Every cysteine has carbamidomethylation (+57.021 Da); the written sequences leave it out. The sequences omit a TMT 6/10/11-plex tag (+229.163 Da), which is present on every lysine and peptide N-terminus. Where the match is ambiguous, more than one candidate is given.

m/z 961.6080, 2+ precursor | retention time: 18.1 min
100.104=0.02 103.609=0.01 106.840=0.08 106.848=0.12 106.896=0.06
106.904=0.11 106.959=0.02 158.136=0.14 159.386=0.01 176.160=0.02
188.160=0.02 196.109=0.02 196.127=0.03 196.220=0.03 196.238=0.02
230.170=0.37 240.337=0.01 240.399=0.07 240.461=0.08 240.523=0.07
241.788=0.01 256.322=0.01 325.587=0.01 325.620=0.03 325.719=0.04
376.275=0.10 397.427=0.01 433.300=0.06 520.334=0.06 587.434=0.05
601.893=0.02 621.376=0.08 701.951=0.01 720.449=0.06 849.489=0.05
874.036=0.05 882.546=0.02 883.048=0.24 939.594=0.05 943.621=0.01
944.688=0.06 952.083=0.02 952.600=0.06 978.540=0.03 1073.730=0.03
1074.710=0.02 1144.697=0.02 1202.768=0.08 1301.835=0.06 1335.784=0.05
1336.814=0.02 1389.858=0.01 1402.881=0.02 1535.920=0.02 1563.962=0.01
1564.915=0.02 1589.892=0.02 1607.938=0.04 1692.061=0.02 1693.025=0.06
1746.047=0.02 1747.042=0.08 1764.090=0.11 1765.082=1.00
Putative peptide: KKEEVTSGK (near certain)
PTMs: only the fixed ones | Elemental formula: C74[13C]16H156N16[15N]4O24 | Monoisotopic mass: 1921.2020 Da | Precursor error: -0.3 ppm | Explained intensity: 30% | Backbone bonds with an ion: 8 of 8 | Protein match: Myosin-1 (MYH1, P12882) | Protein positions: 206-214 | Stretches of unproven order: none
Assigned peaks:
* 230.170 = tag ion
* 376.275 = y1
* 433.300 = y2
* 520.334 = y3
* 587.434 = b1
* 601.893 = b4(2+)
* 621.376 = y4
* 701.951 = b6(2+)
* 720.449 = y5
* 849.489 = y6
* 944.688 = b2
* 952.600 = prec-18(2+)
* 978.540 = y7
* 1073.730 = b3
* 1202.768 = b4
* 1301.835 = b5
* 1335.784 = y8
* 1402.881 = b6

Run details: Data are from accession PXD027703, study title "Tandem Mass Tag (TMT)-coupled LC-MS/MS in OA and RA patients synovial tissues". Sample from Homo sapiens. The proteins were cleaved with trypsin. Run on Q Exactive, fragmented with HCD.